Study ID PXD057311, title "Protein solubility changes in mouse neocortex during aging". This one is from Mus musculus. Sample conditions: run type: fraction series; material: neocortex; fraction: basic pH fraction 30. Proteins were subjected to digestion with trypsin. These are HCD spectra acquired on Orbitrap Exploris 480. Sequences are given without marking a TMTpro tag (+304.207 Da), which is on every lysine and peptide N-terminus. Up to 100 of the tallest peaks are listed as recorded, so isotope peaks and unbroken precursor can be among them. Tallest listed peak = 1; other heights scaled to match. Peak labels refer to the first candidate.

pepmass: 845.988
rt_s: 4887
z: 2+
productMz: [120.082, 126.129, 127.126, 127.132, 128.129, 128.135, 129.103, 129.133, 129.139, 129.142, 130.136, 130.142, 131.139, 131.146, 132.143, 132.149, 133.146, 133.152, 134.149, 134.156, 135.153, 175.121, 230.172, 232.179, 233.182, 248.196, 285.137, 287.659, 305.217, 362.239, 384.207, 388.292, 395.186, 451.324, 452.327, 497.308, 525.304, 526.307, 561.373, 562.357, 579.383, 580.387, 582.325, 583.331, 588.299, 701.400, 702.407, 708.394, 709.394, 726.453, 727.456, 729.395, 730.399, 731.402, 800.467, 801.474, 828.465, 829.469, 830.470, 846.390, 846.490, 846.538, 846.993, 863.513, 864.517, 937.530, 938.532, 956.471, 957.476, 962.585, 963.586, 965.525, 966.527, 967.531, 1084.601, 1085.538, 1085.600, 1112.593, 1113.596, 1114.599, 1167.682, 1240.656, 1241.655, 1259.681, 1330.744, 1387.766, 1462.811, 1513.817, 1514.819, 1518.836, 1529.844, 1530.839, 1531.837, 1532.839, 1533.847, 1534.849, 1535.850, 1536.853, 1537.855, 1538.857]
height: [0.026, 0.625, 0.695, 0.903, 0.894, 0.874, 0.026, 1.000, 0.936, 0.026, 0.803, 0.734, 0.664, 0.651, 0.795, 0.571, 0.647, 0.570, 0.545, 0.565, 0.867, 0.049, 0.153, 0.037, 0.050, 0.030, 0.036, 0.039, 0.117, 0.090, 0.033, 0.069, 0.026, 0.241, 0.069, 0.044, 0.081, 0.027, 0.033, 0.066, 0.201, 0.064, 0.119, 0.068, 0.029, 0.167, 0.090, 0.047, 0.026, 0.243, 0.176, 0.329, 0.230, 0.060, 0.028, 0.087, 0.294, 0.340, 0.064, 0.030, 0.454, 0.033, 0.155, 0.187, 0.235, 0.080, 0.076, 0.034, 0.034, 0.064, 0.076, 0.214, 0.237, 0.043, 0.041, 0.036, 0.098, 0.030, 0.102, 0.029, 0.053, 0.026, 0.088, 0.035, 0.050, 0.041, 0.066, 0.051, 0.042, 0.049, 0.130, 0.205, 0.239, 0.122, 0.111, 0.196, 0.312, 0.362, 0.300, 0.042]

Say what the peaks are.
451.324 -> y1 +K; 579.383 -> y2 +Q; 726.453 -> y3 +F; 863.513 -> y4 +H; 962.585 -> y5 +V; 362.239 -> b1 +G; 525.304 -> b2 +Y; 582.325 -> b3 +G; 729.395 -> b4 +F; 828.465 -> b5 +V; 965.525 -> b6 +H; 1112.593 -> b7 +F; 1240.656 -> b8 +Q; 561.373 -> y2-H2O; 562.357 -> y2-NH3; 497.308 -> a2; 701.400 -> a4; 800.467 -> a5; 937.530 -> a6; 1084.601 -> a7; 384.207 -> int FVH; 120.082 -> imm. F; 305.217 -> cleaved tag; 126.129 -> tag reporter; 127.126 -> tag reporter; 127.132 -> tag reporter; 128.129 -> tag reporter; 128.135 -> tag reporter; 129.133 -> tag reporter; 129.139 -> tag reporter; 129.142 -> tag reporter; 130.136 -> tag reporter; 130.142 -> tag reporter; 131.139 -> tag reporter; 131.146 -> tag reporter; 132.143 -> tag reporter; 132.149 -> tag reporter; 133.146 -> tag reporter; 133.152 -> tag reporter; 134.149 -> tag reporter; 134.156 -> tag reporter; 135.153 -> tag reporter; 452.327 -> y1 M+1; 526.307 -> b2 M+1; 580.387 -> y2 M+1; 583.331 -> b3 M+1; 702.407 -> a4 M+1; 727.456 -> y3 M+1; 730.399 -> b4 M+1; 731.402 -> b4 M+2; 938.532 -> a6 M+1; 963.586 -> y5 M+1; 966.527 -> b6 M+1; 967.531 -> b6 M+2

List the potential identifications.
GYGFVHFQK
Probability: 0.99
Other candidates: none found

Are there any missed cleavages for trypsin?
Missed sites: 0.